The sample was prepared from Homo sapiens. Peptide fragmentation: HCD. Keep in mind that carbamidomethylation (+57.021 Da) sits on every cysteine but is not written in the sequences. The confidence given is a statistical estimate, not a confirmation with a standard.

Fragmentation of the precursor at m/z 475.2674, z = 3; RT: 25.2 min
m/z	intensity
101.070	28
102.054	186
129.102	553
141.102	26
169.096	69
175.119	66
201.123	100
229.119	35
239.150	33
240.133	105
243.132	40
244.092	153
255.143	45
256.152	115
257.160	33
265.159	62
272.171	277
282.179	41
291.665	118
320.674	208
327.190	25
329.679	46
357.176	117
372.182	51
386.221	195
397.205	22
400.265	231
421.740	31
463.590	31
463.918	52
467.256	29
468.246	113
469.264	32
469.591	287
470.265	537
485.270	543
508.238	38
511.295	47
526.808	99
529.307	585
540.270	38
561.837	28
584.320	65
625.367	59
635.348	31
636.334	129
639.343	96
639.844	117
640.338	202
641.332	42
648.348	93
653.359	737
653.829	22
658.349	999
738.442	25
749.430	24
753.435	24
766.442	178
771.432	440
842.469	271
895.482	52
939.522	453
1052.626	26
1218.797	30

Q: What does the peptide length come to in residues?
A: Number of residues: 12.

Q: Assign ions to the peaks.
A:
- 101.070: immonium Q
- 102.054: immonium E
- 141.102: internal PA-CO
- 169.096: internal PA
- 175.119: y1
- 201.123: internal DL-CO
- 229.119: internal DL
- 239.150: b2-H2O
- 240.133: b2-NH3
- 243.132: internal LE
- 244.092: internal QD
- 255.143: y2-NH3
- 256.152: y4-H2O++
- 257.160: b2
- 265.159: y4++
- 272.171: y2
- 282.179: internal LPA
- 291.665: b5++
- 320.674: y5-H2O++
- 329.679: y5++
- 357.176: internal QDL
- 372.182: b3
- 386.221: y6++
- 397.205: internal DLPA
- 400.265: y3
- 421.740: y7++
- 467.256: b4-H2O
- 468.246: b4-NH3
- 469.264: precursor-H2O+++
- 469.591: precursor-NH3+++
- 470.265: y8++
- 485.270: b4
- 511.295: y4-H2O
- 526.808: y9++
- 529.307: y4
- 584.320: y10++
- 625.367: a6
- 635.348: b6-H2O
- 636.334: b6-NH3
- 639.343: y11-H2O++
- 639.844: y11-H2O++ M+1
- 640.338: y5-H2O
- 648.348: y11++
- 653.359: b6
- 658.349: y5
- 766.442: b7
- 771.432: y6
- 842.469: y7
- 895.482: b8
- 939.522: y8

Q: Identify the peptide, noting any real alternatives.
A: KQDLPALEEKPR
Estimated probability: 0.99

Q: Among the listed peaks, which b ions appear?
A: b2, b3, b4, b5, b6, b7 and b8.

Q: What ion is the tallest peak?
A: mz=658.349; ion=y5; description=the last 5 residues (EEKPR), charge 1+